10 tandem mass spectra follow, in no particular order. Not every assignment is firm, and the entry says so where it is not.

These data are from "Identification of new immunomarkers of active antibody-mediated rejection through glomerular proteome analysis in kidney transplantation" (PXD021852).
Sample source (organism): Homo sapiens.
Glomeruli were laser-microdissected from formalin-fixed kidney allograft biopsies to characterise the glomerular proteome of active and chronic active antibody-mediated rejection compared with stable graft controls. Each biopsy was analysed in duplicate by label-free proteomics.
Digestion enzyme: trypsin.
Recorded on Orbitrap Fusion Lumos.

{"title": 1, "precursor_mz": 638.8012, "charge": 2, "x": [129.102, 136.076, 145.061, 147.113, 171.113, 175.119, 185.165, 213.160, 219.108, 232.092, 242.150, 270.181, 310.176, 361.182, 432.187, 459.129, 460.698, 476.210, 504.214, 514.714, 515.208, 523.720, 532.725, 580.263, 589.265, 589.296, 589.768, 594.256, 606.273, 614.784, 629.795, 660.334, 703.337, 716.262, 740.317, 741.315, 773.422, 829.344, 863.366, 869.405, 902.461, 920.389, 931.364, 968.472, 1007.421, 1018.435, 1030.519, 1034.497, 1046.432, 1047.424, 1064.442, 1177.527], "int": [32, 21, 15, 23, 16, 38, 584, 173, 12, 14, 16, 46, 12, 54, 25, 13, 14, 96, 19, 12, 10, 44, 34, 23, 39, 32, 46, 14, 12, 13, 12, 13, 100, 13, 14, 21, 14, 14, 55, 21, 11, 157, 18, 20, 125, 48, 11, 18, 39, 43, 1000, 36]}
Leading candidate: VIGSGC[Carbamidomethyl]NLDS[Formyl]AR
P(correct): 0.90
Not ruled out: -
Intensity explained: 87%
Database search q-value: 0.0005
Peak annotations:
ion	m/z
internal-GS	145.06
internal-IG	171.11
y1	175.12
a2	185.17
b2	213.16
b3	270.18
y3	361.18
y7^2+	432.19
y8^2+	460.70
y4	476.21
y9^2+	504.21
y10-H2O^2+	523.72
y10^2+	532.73
y11-H2O^2+	580.26
y11^2+	589.27
y5	589.30
y11^2+ iso1	589.77
prec-H2O^2+	629.80
y6	703.34
y7	863.37
y8	920.39
y9	1007.42
y10-H2O	1046.43
y10-NH3	1047.42
y10	1064.44
y11	1177.53

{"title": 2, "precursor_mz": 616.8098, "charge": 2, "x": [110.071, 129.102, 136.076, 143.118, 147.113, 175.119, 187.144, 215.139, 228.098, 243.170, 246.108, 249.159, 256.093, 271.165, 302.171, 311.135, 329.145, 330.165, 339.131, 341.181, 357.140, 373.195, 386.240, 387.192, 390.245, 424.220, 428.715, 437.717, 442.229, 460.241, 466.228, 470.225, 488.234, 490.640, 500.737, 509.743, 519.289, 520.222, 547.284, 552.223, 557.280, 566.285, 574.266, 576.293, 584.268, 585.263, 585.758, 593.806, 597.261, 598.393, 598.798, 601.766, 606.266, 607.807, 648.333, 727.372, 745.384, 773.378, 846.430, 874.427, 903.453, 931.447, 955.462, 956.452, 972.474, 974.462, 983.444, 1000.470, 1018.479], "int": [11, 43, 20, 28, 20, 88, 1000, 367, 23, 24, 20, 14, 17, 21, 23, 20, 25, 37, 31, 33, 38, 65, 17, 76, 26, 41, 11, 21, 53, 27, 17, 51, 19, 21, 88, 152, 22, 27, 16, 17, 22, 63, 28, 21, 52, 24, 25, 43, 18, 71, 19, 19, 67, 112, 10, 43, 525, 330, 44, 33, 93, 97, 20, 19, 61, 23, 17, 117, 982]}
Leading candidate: TLSGT[Formyl]PEESKR
P(correct): 0.90
Not ruled out: -
Intensity explained: 71%
Peak annotations:
ion	m/z
y1	175.12
a2	187.14
b2	215.14
b3	302.17
b4-H2O	341.18
y6^2+	373.20
y3	390.25
y7-H2O^2+	428.72
y7^2+	437.72
a5	460.24
y8^2+	466.23
b5-H2O	470.23
b5	488.23
y9-H2O^2+	500.74
y9^2+	509.74
y4	519.29
y10-H2O^2+	557.28
y10^2+	566.29
prec-H2O^2+	607.81
y5	648.33
y6-H2O	727.37
y6	745.38
y7	874.43
y8	931.45
y9-H2O	1000.47
y9	1018.48

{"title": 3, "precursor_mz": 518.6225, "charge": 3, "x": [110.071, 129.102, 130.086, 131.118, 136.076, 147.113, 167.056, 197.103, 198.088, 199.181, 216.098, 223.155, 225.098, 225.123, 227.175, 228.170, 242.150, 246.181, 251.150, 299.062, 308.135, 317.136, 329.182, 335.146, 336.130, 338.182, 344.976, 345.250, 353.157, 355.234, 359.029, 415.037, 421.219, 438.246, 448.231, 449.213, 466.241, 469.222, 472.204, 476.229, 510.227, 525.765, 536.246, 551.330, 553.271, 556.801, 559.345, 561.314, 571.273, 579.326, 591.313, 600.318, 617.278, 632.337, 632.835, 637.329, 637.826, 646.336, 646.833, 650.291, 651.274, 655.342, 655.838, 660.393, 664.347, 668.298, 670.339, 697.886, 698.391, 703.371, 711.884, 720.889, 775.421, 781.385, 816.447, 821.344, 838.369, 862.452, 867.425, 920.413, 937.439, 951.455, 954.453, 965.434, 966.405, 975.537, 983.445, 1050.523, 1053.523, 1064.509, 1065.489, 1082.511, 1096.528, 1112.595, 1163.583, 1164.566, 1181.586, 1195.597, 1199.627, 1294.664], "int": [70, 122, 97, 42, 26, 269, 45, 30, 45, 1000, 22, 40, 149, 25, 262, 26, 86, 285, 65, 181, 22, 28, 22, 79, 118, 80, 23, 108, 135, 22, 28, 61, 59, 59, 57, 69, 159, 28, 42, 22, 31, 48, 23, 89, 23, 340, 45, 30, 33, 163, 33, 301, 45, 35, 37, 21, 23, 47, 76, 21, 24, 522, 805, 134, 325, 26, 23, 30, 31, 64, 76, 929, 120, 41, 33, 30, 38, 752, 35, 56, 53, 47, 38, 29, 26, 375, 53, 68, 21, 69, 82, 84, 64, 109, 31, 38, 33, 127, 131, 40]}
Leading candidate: ILQSHISDTS[Formyl]VVVK
P(correct): 0.85
Not ruled out: -
Intensity explained: 76%
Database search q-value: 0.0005
Peak annotations:
ion	m/z
imm. H	110.07
y1-H2O	129.10
y1-NH3	130.09
y1	147.11
internal-SH-CO	197.10
internal-QS-H2O	198.09
a2	199.18
internal-QS	216.10
internal-HI-CO	223.16
internal-SH	225.10
b2	227.18
y2-H2O	228.17
internal-LQ	242.15
y2	246.18
internal-HI	251.15
internal-LQS	329.18
internal-QSH-H2O	335.15
internal-SHI	338.18
y3	345.25
internal-QSH	353.16
b3	355.23
internal-LQSH	466.24
a5	551.33
y10^2+	556.80
y5	559.35
b5-H2O	561.31
b5	579.33
y11-H2O^2+	591.31
y11^2+	600.32
b12-NH3^2+	646.34
y12-H2O^2+	655.34
y12-NH3^2+	655.84
y6	660.39
y12^2+	664.35
y13-H2O^2+	711.88
y13^2+	720.89
y7	775.42
y8	862.45
y9	975.54
y10	1112.60
y11	1199.63

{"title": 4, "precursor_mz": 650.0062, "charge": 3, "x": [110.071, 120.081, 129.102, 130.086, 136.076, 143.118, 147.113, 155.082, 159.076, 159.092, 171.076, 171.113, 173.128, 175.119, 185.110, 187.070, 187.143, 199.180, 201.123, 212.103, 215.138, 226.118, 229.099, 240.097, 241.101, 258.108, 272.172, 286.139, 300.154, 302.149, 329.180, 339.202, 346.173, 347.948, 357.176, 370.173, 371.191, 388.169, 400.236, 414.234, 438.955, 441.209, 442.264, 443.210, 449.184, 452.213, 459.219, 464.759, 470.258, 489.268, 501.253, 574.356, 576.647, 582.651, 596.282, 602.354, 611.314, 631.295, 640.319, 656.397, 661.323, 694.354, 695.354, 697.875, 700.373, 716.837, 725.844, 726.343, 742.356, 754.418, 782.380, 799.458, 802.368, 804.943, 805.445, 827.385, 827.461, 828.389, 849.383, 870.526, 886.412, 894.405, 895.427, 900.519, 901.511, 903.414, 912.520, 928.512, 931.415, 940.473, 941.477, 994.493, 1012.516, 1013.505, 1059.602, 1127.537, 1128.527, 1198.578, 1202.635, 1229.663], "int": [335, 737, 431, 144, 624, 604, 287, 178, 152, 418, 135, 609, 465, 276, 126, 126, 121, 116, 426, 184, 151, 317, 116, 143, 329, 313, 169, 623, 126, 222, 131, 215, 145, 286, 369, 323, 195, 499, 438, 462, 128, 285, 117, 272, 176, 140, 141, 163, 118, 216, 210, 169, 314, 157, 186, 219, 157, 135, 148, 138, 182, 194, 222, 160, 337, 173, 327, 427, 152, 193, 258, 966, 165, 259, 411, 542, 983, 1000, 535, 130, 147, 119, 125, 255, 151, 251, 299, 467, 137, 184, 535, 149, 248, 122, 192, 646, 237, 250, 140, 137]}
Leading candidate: LSGSNPYTTVTPQIINS[Formyl]K
P(correct): 0.35
Not ruled out: -
Peak annotations:
ion	m/z
y1-H2O	129.10
y1-NH3	130.09
imm. Y	136.08
y1	147.11
a2	173.13
b2	201.12
y7^2+	414.23
b5-H2O	441.21
b5	459.22
y8^2+	464.76
y4	489.27
y5	602.35
b8-H2O	802.37
y7	827.46
b9-H2O	903.41
y8	928.51
y11	1229.66

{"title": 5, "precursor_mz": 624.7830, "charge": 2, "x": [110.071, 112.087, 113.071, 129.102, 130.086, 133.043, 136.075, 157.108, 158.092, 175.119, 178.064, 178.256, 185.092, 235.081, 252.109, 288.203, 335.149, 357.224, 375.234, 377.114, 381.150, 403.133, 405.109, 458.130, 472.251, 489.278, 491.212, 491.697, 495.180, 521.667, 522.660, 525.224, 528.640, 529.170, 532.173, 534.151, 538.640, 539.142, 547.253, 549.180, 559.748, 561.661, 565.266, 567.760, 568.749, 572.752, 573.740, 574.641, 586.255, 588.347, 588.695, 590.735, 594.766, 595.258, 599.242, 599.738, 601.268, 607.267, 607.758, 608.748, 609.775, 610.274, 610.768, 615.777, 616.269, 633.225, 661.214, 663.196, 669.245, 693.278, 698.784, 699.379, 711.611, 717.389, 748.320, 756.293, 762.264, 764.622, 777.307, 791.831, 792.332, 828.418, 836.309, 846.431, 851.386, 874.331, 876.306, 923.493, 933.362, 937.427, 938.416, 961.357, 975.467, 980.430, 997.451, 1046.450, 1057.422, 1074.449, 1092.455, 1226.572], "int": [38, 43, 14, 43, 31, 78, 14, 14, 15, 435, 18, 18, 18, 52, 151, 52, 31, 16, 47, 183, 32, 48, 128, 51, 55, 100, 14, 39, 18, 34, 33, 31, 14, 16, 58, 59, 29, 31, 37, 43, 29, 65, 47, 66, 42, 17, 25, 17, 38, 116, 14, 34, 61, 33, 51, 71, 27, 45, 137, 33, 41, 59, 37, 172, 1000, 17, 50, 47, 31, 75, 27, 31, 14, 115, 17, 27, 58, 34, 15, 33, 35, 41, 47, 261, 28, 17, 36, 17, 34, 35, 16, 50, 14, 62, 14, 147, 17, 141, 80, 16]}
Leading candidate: NHEEEVNSLR with a sodium ion in place of a proton (+21.982 Da) (unlocalised)
P(correct): 0.90
Not ruled out: -
Peak annotations:
ion	m/z
imm. H	110.07
imm. R-NH3	112.09
y1-H2O	157.11
y1-NH3	158.09
y1	175.12
b2-NH3	235.08
b2	252.11
y2	288.20
y3-H2O	357.22
y3	375.23
b3	403.13
y4-NH3	472.25
y4	489.28
b4	532.17
y9^2+	567.76
y5	588.35
prec-H2O^2+	615.78
prec-NH3^2+	616.27
a5	633.23
b5	661.21
y6-H2O	699.38
y6	717.39
y7-H2O	828.42
y7	846.43
b7	874.33
a8	933.36
b8	961.36
y8-NH3	980.43
y8	997.45
a9	1046.45
b9-NH3	1057.42
b9	1074.45

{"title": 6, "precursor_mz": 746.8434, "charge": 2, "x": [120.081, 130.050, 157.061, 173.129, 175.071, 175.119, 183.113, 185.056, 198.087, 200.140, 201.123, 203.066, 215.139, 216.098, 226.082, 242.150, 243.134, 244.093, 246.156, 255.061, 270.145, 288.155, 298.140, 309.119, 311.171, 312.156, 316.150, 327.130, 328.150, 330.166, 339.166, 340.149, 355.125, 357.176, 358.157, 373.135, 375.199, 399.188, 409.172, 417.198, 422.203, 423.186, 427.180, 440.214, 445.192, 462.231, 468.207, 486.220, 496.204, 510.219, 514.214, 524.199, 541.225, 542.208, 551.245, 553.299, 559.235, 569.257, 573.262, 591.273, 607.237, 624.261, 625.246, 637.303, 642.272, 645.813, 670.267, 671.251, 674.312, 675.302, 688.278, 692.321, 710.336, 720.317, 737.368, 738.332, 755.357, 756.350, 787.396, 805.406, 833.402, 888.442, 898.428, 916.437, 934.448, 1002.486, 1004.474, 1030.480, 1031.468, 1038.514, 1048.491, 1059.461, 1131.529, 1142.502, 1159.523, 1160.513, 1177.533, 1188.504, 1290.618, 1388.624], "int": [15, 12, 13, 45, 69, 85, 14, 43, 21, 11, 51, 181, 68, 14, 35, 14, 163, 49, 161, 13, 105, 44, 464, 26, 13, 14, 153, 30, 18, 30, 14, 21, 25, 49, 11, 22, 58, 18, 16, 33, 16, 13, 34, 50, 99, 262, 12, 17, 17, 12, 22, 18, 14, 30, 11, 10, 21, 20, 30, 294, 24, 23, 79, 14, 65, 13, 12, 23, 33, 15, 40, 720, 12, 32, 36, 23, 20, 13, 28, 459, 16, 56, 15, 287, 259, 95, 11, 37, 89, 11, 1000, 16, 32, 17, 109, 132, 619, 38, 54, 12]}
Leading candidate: DSLENT[Formyl]LTESEAR
P(correct): 0.90
Not ruled out: -
Intensity explained: 84%
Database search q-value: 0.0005
Peak annotations:
ion	m/z
internal-SL-CO	173.13
a2	175.07
y1	175.12
internal-SL-H2O	183.11
b2-H2O	185.06
internal-SL	201.12
b2	203.07
internal-LT	215.14
internal-EN-CO	216.10
internal-EN-H2O	226.08
internal-LE	243.13
internal-EN	244.09
y2	246.16
a3	288.16
b3-H2O	298.14
internal-SLE-H2O	312.16
b3	316.15
internal-SLE	330.17
internal-LEN-H2O	339.17
internal-ENT[Formyl]-H2O	355.13
internal-LEN	357.18
internal-ENT[Formyl]	373.14
y3	375.20
a4	417.20
b4-H2O	427.18
b4	445.19
y4	462.23
internal-LENT[Formyl]	486.22
b5-H2O	541.23
b5-NH3	542.21
b5	559.24
y5-H2O	573.26
y5	591.27
y11-NH3^2+	637.30
y11^2+	645.81
b6-H2O	670.27
b6-NH3	671.25
y6-H2O	674.31
b6	688.28
y6	692.32
prec-NH3^2+	738.33
y7-H2O	787.40
y7	805.41
y8-H2O	916.44
y8	934.45
y9-H2O	1030.48
y9	1048.49
y10-H2O	1159.52
y10-NH3	1160.51
y10	1177.53
y11	1290.62

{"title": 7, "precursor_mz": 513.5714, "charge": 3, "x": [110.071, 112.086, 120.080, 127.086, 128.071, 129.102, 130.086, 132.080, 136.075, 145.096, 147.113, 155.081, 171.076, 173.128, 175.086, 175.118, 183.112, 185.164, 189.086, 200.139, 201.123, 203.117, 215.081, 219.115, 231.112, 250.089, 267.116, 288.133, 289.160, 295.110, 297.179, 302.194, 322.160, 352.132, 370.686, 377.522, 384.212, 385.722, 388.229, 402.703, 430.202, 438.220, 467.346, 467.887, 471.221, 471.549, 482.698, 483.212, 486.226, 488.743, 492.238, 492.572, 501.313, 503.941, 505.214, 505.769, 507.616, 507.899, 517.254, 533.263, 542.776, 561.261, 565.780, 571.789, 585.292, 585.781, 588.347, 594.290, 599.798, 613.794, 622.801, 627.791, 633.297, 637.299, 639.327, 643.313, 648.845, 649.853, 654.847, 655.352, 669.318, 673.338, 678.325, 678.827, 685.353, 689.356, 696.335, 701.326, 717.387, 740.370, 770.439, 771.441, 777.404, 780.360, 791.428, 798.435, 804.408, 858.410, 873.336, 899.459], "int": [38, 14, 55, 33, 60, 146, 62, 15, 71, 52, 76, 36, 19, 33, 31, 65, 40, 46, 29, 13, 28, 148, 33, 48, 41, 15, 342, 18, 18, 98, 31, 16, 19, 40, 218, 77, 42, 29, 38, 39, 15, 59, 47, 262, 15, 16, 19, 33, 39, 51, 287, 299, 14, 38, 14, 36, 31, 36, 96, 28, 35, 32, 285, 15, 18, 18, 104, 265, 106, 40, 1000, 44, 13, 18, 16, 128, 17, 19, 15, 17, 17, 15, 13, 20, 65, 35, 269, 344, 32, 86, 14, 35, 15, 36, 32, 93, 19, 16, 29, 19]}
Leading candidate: M[Oxidation]FGGPGTASRPS[Formyl]SSR
P(correct): 0.25
Not ruled out: M[Oxidation]FGGPGTASRPSS[Formyl]SR (0.25); M[Oxidation]FGGPGTASRPSSS[Formyl]R (0.25); M[Oxidation]FGGPGTAS[Formyl]RPSSSR (0.15)
Peak annotations, taking the likeliest candidate:
ion	m/z
imm. R-NH3	112.09
imm. F	120.08
y1	175.12
b2-CH4SO	231.11
a2	267.12
b3-CH4SO	288.13
b2	295.11
b3	352.13
y7^2+	402.70
y8^2+	438.22
y9^2+	488.74
prec-CH4SO^3+	492.24
prec-CH4SO^3+ iso1	492.57
prec-NH3^3+	507.90
y10^2+	517.25
y5	561.26
y11^2+	565.78
y12-NH3^2+	585.78
y12^2+	594.29
y13-H2O^2+	613.79
y13^2+	622.80
y14^2+	696.34
y8-NH3	858.41

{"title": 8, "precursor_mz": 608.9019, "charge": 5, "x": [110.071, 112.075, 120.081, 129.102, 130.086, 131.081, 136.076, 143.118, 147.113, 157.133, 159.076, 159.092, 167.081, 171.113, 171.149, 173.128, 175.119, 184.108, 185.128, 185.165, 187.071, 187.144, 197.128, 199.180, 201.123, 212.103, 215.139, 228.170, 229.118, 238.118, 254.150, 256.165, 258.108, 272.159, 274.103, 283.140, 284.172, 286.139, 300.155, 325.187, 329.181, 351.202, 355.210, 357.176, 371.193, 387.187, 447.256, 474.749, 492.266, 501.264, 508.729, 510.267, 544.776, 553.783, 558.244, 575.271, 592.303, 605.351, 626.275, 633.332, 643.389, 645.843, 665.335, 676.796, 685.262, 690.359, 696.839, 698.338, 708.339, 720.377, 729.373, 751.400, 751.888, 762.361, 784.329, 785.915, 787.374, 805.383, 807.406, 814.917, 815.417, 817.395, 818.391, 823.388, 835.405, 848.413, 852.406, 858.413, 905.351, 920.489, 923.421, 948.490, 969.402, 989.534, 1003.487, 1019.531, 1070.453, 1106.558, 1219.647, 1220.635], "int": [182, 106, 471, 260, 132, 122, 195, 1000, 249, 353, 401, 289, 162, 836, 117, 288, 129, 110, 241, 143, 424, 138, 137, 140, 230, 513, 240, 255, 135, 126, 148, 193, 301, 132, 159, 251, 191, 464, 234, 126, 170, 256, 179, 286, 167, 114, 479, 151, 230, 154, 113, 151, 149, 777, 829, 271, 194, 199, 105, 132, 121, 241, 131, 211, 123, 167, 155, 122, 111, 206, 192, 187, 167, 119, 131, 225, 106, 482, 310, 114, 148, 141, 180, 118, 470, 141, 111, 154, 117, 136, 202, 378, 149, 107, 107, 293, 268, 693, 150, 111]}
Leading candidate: VADALTNAVAHVDDM[Oxidation]PNALSALS[Formyl]DLHAHK
P(correct): 0.65
Not ruled out: VADALTNAVAHVDDMP[Oxidation]NALSALS[Formyl]DLHAHK (0.20)
Peak annotations, taking the likeliest candidate:
ion	m/z
imm. H	110.07
y1-H2O	129.10
y1-NH3	130.09
a2	143.12
y1	147.11
b2	171.11
internal-ALS-H2O	254.15
internal-ADA	258.11
internal-ALS	272.16
internal-PNA	283.14
y2	284.17
b3	286.14
internal-DAL	300.16
a4	329.18
y3	355.21
b4	357.18
internal-ADAL	371.19
internal-SALS[Formyl]	387.19
y8^2+	474.75
y4	492.27
y14^3+	501.26
y9^2+	510.27
y10-H2O^2+	544.78
y10^2+	553.78
y5	605.35
y12^2+	645.84
b14^2+	696.84
y6	720.38
y7-H2O	817.40
y7	835.41
y8	948.49
y9	1019.53
y10	1106.56
y11	1219.65

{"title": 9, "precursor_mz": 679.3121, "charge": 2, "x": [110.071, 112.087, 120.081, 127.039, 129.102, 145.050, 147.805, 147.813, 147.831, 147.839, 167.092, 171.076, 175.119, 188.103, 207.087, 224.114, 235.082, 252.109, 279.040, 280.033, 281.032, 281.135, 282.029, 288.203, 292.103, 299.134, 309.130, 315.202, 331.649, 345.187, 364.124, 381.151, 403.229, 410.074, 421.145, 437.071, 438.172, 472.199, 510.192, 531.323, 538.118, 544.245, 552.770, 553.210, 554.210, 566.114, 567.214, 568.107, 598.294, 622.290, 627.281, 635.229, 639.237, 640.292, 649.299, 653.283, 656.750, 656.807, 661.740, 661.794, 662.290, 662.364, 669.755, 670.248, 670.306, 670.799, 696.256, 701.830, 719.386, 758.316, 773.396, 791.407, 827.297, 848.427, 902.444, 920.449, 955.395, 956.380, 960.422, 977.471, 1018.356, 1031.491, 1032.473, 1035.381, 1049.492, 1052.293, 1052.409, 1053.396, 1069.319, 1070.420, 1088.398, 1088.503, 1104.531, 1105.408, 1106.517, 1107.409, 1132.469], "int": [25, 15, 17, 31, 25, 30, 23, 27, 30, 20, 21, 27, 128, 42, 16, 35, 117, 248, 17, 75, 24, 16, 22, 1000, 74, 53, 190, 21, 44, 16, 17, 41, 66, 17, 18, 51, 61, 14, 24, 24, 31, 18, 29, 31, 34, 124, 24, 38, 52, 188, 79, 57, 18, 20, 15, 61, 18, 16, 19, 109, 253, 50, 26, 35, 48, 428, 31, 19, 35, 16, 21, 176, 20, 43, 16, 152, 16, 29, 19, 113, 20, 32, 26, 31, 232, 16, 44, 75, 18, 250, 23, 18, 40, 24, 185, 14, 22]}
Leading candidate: NH[Carbamidomethyl]EEEMKDLR
P(correct): 0.70
Not ruled out: -
Peak annotations:
ion	m/z
imm. H	110.07
imm. R-NH3	112.09
y1	175.12
a2	281.14
y2	288.20
b2-NH3	292.10
b2	309.13
y3	403.23
b3-NH3	421.15
b3	438.17
y4	531.32
b4	567.21
y9^2+	622.29
y5	662.36
prec-H2O^2+	670.31
prec-NH3^2+	670.80
b5	696.26
y6-H2O	773.40
y6	791.41
b6	827.30
y7-H2O	902.44
y7	920.45
b7	955.40
y8-NH3	1032.47
y8	1049.49
b8-H2O	1052.41
b8-NH3	1053.40
b8	1070.42

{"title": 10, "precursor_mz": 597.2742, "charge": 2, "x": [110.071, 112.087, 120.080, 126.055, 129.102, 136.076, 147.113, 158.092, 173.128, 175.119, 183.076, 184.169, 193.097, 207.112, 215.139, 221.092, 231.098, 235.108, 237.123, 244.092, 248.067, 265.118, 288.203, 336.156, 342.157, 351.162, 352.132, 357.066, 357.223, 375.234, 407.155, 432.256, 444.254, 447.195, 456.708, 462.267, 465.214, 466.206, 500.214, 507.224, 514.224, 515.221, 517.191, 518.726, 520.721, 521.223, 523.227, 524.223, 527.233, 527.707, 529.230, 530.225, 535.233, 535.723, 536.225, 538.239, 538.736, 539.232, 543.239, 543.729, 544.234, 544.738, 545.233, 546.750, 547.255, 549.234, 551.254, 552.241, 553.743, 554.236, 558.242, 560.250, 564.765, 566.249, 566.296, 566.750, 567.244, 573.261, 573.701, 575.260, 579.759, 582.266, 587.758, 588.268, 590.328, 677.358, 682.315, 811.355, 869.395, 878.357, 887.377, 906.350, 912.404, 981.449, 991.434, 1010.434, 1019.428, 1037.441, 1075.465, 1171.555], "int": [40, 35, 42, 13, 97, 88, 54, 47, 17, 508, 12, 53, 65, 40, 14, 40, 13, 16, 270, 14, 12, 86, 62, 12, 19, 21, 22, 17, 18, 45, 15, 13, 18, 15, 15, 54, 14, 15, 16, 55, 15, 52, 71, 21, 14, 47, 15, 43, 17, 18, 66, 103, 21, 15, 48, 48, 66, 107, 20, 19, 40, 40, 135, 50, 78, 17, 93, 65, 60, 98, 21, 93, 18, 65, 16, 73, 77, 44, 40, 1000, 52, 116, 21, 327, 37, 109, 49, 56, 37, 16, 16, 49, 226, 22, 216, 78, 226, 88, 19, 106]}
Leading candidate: TYTESQSSLR, carrying a sodium ion in place of a proton (+21.982 Da) at an undetermined site
P(correct): 0.90
Not ruled out: -
Peak annotations:
ion	m/z
imm. R-NH3	112.09
imm. Y	136.08
y1-NH3	158.09
y1	175.12
a2	237.12
b2	265.12
y2	288.20
y3-H2O	357.22
y3	375.23
y4-H2O	444.25
y8-NH3^2+	456.71
y4	462.27
y8^2+	465.21
b4	517.19
y9-NH3^2+	538.24
y9^2+	546.75
prec-H2O^2+	588.27
y5	590.33
y6	677.36
y7-NH3	811.36
b8	906.35
y8-NH3	912.40
a9	991.43
b9	1019.43
y9-NH3	1075.47